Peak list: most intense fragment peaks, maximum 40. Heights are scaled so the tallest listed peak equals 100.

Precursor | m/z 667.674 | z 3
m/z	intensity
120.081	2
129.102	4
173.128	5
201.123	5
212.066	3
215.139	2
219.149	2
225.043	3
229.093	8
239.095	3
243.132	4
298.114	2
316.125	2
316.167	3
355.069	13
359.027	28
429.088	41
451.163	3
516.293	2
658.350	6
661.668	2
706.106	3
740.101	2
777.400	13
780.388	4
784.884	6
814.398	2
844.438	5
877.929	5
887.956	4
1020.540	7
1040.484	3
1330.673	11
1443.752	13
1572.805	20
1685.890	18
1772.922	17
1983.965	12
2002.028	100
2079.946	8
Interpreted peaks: 516.29 y4 | 1330.67 y11 | 1443.75 y12 | 1572.81 y13 | 1685.89 y14 | 1772.92 y15 | 229.09 b2 | 316.13 b3 | 212.07 b2-NH3 | 298.11 b3-H2O | 661.67 prec-H2O³⁺
Sequence: NNSLEIDQTENVKPMLR
Posterior probability: 90%
Elemental formula: C83H141N25O30S; Theoretical neutral mass: 1999.9997 Da; Bonds covered: 6 of 16; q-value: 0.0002; Protein match: Transcription factor TFIIIB component B'' homolog (BDP1, A6H8Y1); Position in protein: 597-613; Stretches of unproven order: D7-K13, P14-R17

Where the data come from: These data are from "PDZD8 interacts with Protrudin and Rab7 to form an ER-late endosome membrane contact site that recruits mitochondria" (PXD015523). Sample origin: Homo sapiens. Sample conditions: strain: HCT116; material: cells; treatment: DSP crosslinking; extract: immunoprecipitation, on-bead tryptic digest. Digestion: trypsin. Instrument of acquisition: Q Exactive Plus. Processing: isotope clusters collapsed and converted to charge 1; other peaks left as measured.